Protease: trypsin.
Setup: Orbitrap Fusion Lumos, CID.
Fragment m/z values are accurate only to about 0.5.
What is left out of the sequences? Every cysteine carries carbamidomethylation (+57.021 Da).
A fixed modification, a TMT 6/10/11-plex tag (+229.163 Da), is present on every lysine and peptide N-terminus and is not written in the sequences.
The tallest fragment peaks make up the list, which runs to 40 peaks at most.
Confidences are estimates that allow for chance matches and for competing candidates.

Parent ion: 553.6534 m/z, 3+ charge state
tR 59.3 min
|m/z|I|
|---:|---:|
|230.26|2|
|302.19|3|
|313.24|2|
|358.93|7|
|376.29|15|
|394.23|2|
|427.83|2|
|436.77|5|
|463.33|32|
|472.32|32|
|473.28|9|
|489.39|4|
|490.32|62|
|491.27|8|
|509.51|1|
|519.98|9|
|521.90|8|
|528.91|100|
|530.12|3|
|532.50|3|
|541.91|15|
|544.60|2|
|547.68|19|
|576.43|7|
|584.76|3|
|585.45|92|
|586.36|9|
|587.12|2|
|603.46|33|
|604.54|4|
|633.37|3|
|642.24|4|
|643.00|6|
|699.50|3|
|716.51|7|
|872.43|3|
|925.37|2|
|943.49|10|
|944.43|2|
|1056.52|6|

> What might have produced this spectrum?
EPSGGGGTALLNK - 0.99

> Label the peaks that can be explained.
528.91  b10(2+)
585.45  b11(2+) or y3-H2O
490.32  y2
603.46  y3
463.33  b9-H2O(2+)
472.32  b9(2+) or y2-H2O
547.68  p-H2O(3+)
376.29  y1
943.49  b9
519.98  b10-H2O(2+)
491.27  y2 iso1
358.93  y4(2+)
716.51  y4
576.43  b11-H2O(2+)
1056.52  b10
436.77  b8(2+)
604.54  y3 iso1
302.19  y3(2+)
872.43  b8
633.37  b12-H2O(2+)
699.50  y4-NH3
394.23  y5(2+)
944.43  b9 iso1

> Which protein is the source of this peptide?
mRNA decay activator protein ZFP36L2 (ZFP36L2, P47974), residues 103 to 115.

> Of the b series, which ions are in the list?
b8, b9 and b10.